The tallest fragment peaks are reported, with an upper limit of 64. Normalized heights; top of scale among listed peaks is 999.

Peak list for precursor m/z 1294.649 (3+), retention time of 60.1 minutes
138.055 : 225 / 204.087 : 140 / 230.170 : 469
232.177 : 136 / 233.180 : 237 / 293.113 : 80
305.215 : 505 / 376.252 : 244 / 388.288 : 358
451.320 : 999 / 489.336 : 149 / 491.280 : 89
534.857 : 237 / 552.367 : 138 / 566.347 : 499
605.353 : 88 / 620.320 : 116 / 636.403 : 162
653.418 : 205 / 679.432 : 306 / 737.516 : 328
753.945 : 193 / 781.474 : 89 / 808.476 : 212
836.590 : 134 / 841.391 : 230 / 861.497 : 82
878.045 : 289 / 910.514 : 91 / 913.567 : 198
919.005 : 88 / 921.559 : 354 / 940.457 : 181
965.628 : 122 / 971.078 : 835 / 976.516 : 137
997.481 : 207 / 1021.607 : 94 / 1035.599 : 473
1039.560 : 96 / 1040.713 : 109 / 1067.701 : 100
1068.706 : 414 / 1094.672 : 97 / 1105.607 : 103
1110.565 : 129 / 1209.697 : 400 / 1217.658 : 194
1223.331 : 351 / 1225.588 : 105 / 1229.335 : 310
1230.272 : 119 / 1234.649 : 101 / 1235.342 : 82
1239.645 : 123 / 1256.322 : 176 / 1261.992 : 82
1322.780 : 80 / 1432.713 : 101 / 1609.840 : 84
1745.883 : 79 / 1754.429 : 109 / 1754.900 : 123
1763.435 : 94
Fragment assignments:
451.320: y1 +K(+304.21)
566.347: y2 +D
679.432: y3 +I
808.476: y4 +E
921.559: y5 +L
737.516: b1 +(+304.21)-K(+304.21)
836.590: b2 +V
965.628: b3 +E
1094.672: b4 +E
1209.697: b5 +D
605.353: b5^2
1322.780: b6 +L
878.045: b7^2 +K(+304.21)
913.567: b8^2 +A
971.078: b9^2 +D
1035.599: b10^2 +E
1105.607: y7-98
1234.649: y8-98
1261.992: prec-98^3
305.215: tag ion
Proposed peptide: (+304.21)-K(+304.21)VEEDLK(+304.21)ADEPSS(+79.97)EES(+79.97)DLEIDK(+304.21)
Chance of being right: 50%
Also possible: (+304.21)-K(+304.21)VEEDLK(+304.21)ADEPS(+79.97)SEES(+79.97)DLEIDK(+304.21) (40%)
Precursor neutral mass: 3880.925 Da

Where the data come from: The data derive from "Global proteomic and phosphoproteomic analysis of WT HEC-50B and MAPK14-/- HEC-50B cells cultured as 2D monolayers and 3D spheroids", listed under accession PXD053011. Sample origin: Homo sapiens. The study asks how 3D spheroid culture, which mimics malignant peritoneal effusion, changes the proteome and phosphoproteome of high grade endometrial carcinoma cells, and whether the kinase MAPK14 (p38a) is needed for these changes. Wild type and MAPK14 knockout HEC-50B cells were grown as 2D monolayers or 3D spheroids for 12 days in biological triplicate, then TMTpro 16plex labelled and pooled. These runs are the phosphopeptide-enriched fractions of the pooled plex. The sample: strain: HEC-50B; material: cells; time: 12 days culture; extract: phosphopeptides (Fe-NTA enrichment); mixed conditions: wild type and MAPK14 knockout, 2D monolayer and 3D spheroid; fraction: 1. Digested with trypsin. These are HCD spectra acquired on Orbitrap Exploris 480.